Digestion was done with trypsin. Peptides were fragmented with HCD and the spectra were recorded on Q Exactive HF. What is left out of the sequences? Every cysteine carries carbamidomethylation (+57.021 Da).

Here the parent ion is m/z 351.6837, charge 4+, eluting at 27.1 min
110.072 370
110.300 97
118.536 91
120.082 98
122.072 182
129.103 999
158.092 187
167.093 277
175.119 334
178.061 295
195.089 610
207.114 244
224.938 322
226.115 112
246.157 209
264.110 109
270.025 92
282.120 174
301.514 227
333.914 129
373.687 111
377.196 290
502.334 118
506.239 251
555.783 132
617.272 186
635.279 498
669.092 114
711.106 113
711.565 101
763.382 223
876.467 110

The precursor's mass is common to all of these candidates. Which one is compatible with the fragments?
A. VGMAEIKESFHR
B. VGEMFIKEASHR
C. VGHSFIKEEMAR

VGHSFIKEEMAR, choice C. Matched fragment ions of the b and y series: 1 for A, 1 for B and 8 for C.

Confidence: 99%
Matched peaks: 110.072: imm(H) | 120.082: imm(F) | 129.103: a2 | 158.092: y1-NH3 | 167.093: internal GH-CO | 175.119: y1 | 195.089: internal GH | 246.157: y2 | 264.110: internal GHS-H2O | 282.120: internal GHS | 377.196: y3 | 506.239: y4 | 555.783: y9^2 | 617.272: y5-H2O | 635.279: y5 | 763.382: y6 | 876.467: y7